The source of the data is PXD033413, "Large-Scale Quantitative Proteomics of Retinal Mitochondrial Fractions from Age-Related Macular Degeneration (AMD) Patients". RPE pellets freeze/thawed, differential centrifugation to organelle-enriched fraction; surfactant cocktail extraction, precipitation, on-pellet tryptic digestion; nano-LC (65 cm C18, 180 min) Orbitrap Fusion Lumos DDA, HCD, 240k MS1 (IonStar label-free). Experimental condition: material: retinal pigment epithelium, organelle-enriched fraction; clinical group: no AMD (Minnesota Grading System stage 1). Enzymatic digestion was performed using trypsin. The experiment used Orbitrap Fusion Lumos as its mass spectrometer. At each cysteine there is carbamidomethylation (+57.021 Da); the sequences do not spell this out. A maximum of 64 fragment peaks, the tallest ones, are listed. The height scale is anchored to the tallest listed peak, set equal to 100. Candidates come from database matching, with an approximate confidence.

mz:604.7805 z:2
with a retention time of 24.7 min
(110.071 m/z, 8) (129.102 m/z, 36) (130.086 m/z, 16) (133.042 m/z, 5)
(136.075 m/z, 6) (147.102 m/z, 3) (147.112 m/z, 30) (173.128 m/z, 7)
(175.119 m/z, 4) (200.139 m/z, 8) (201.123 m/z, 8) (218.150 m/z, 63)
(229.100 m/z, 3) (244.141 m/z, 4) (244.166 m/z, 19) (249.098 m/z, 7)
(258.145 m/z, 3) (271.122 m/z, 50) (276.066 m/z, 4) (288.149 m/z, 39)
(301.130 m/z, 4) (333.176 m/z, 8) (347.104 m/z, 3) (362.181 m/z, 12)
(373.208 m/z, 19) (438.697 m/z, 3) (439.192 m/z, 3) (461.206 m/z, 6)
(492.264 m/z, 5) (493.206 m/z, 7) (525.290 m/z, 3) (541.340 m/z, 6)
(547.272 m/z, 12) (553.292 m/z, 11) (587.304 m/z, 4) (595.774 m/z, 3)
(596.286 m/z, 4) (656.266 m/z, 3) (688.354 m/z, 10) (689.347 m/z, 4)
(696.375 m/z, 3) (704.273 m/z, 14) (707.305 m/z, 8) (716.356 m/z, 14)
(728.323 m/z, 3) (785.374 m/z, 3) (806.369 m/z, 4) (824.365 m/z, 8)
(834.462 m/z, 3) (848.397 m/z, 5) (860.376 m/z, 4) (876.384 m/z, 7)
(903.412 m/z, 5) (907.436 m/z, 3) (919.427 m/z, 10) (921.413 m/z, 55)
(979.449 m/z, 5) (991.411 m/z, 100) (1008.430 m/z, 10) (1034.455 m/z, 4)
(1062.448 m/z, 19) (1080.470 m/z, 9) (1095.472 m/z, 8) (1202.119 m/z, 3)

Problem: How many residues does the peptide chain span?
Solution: The peptide has 10 residues.

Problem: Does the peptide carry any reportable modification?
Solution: Modifications to report: none.

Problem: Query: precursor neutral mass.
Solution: In daltons, 1207.546, from (m/z − 1.00728) × 2.

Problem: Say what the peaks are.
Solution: 147.112 = y1 +K, 218.150 = y2 +A, 333.176 = y3 +D, 493.206 = y4 +C, 656.266 = y5 +Y, 824.365 = y7 +PA, 921.413 = y8 +P, 461.206 = y8^2, 288.149 = b2 +MR, 553.292 = b5 +PPA, 716.356 = b6 +Y, 876.384 = b7 +C, 438.697 = b7^2, 991.411 = b8 +D, 1062.448 = b9 +A, 129.102 = y1-18, 130.086 = y1-17, 200.139 = y2-18, 201.123 = y2-17, 903.412 = y8-18, 271.122 = b2-17, 1034.455 = a9, 595.774 = parent-18^2, 276.066 = int CD, 347.104 = int CDA, 704.273 = int PPAYCD, 133.042 = imm(C(cam)), 136.075 = imm(Y)

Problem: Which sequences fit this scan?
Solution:
1) MRPPAYCDAK [secure]

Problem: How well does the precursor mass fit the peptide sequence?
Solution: From the calculated m/z, 604.7812, an error of -1.1 ppm follows.

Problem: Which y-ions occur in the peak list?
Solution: y1, y2, y3, y4, y5, y7 and y8.

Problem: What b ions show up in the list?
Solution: b2, b5, b6, b7, b8 and b9.